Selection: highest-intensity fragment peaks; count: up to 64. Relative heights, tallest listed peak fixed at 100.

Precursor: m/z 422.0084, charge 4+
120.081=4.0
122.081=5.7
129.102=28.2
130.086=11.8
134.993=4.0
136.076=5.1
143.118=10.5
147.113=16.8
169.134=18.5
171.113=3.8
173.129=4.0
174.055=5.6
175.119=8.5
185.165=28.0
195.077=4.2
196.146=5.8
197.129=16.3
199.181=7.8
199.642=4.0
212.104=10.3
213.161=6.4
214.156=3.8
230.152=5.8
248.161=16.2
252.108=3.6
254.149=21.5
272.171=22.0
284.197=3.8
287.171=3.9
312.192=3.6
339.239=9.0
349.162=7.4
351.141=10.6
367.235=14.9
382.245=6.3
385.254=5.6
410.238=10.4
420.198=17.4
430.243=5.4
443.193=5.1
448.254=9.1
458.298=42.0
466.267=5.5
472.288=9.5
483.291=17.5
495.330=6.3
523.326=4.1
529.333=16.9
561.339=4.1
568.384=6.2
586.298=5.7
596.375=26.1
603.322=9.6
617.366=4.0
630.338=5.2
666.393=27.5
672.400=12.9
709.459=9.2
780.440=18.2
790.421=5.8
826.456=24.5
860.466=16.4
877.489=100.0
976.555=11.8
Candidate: TKPVGIIVPNHAPLTK
Probability: 0.99
Lower-ranked matches: -
Mods: none
Monoisotopic mass: 1684.0036 Da
Error: +0.5 ppm
Backbone bonds with an ion: 11 of 15
Annotated peaks:
m/z 147.113: y1
m/z 248.161: y2
m/z 458.298: y4
m/z 529.333: y5
m/z 666.393: y6
m/z 780.440: y7
m/z 877.489: y8
m/z 976.555: y9
m/z 230.152: b2
m/z 483.291: b5
m/z 596.375: b6
m/z 709.459: b7
m/z 129.102: y1-H2O
m/z 130.086: y1-NH3
m/z 860.466: y8-NH3
m/z 430.243: y8-H2O^2
m/z 466.267: b5-NH3
m/z 568.384: a6
m/z 143.118: internal GI-CO
m/z 169.134: internal PV-CO
m/z 171.113: internal GI
m/z 185.165: internal IV-CO
m/z 197.129: internal PV
m/z 212.104: internal PN
m/z 213.161: internal IV
m/z 252.108: internal NH
m/z 254.149: internal PVG
m/z 284.197: internal GII
m/z 312.192: internal PLT
m/z 349.162: internal PNH
m/z 367.235: internal PVGI
m/z 382.245: internal KPVG
m/z 420.198: internal PNHA
m/z 630.338: internal PNHAPL

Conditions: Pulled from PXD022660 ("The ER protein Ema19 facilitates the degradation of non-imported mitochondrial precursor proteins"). Organisms in this study: Chlamydomonas reinhardtii and Saccharomyces cerevisiae. Conditions of this sample: material: cell lysate; medium: full medium with 2% glucose; extract: GFP-Trap co-immunoprecipitation, on-bead tryptic digest. Protein cleavage by trypsin. The instrument used was Q Exactive HF. Charge deconvolution was applied to those fragments whose charge was readable.